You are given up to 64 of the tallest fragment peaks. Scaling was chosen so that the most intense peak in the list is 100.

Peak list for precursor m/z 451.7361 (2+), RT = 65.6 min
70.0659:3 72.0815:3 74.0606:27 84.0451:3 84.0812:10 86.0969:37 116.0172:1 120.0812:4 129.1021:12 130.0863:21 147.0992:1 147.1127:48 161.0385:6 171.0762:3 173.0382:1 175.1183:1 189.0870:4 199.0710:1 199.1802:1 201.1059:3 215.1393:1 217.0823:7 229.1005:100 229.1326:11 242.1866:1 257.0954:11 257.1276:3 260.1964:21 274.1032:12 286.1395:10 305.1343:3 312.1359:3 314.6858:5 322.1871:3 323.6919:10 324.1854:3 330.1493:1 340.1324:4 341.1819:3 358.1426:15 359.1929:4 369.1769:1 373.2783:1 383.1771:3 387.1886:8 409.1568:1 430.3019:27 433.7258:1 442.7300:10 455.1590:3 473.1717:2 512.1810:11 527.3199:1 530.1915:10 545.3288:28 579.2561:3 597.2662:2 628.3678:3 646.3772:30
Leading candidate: C(+39.99)LTDGLIK - leaning
Precursor neutral mass: 901.458 Da
What each peak is: 229.10 a2; 147.11 y1; 86.10 L/I immonium; 646.38 y6; 545.33 y5; 74.06 T immonium; 430.30 y4; 130.09 y1-17; 260.20 y2; 358.14 b3; 274.10 int. TDG; 129.10 y1-18; 512.18 b5-18; 257.10 b2; 84.08 K-17 immonium; 442.73 prec-18^2+; 286.14 int. DGL; 323.69 y6^2+; 530.19 b5; 387.19 int. LTDG; 217.08 int. TD; 314.69 y6-18^2+; 189.09 int. TD-28; 340.13 b3-18; 455.16 b4-18; 628.37 y6-18; 473.17 b4; 199.07 int. TD-18; 527.32 y5-18; 242.19 y2-18; 116.02 a1; 373.28 y3; 330.15 a3; 215.14 int. LT

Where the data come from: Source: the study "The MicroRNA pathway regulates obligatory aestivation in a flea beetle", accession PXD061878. Sample from Psylliodes chrysocephalus. The peptides come from proteins digested with trypsin. Acquisition: HCD on Q Exactive.